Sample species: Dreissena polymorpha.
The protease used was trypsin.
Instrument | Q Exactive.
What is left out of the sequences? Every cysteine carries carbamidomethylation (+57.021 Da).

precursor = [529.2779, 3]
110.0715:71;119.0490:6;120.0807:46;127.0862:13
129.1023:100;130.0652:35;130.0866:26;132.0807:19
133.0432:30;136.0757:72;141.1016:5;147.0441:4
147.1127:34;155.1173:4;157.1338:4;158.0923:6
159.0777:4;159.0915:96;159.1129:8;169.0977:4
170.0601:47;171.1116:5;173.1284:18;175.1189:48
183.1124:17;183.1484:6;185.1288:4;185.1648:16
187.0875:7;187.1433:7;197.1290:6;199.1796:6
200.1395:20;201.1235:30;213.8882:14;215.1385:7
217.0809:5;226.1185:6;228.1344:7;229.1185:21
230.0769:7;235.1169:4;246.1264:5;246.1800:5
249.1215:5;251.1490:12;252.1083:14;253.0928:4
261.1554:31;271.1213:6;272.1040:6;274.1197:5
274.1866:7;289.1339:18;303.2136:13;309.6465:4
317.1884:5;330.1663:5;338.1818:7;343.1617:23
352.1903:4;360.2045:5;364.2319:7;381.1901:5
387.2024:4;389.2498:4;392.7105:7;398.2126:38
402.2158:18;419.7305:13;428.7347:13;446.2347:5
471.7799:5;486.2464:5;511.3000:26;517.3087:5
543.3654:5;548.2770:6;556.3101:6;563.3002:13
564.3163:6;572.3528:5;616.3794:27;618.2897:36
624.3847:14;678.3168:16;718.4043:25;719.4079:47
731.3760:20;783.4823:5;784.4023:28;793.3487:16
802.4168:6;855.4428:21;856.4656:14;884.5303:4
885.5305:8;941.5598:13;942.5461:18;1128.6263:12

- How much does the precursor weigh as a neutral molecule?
  Result 1584.812 Da; calc: (m/z − 1.00728) × 3.

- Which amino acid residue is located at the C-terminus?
  K = lysine.

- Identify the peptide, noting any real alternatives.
  CKITDIACLLHNK
Match confidence: 0.99

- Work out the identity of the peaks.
  m/z 110.0715: imm H
m/z 129.1023: y1-H2O
m/z 130.0866: y1-NH3
m/z 133.0432: a1
m/z 147.1127: y1
m/z 261.1554: y2
m/z 271.1213: b2-H2O
m/z 272.1040: b2-NH3
m/z 289.1339: b2
m/z 309.6465: b5++
m/z 330.1663: internal ITD
m/z 364.2319: internal LLH
m/z 381.1901: y3-NH3
m/z 387.2024: internal CLL
m/z 392.7105: y6++
m/z 398.2126: y3
m/z 402.2158: b3
m/z 486.2464: b4-NH3
m/z 511.3000: y4
m/z 618.2897: b5
m/z 624.3847: y5
m/z 731.3760: b6
m/z 784.4023: y6
m/z 802.4168: b7
m/z 855.4428: y7